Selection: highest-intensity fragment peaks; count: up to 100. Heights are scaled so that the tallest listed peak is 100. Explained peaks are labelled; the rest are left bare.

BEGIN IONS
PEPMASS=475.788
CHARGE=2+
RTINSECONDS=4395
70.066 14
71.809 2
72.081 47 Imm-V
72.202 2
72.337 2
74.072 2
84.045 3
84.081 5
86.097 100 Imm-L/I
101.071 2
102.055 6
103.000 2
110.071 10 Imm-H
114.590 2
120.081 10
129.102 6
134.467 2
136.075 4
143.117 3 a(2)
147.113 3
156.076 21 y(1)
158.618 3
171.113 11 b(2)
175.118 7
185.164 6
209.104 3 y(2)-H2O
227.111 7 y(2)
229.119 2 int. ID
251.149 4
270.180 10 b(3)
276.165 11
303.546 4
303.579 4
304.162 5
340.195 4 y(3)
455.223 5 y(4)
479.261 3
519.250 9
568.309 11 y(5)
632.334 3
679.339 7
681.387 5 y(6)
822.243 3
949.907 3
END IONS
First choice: LGVIIDLAH
Est. probability: 99%
Modifications: none; Molecular formula: C44H75N11O12; Bonds covered: 7 of 8; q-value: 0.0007; Source protein: Dipeptidase 1 (DPEP1, Q3SZM7); Precursor neutral mass: 949.561 Da

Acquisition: Sample organism: Bos taurus. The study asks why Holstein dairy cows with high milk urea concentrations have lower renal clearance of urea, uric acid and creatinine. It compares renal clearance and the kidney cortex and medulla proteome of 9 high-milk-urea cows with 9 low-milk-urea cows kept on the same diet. Sample conditions: strain: German Holstein; material: kidney cortex and medulla; medium: total mixed ration, 15% crude protein. Protease: trypsin. For these measurements the instrument was Q Exactive HF.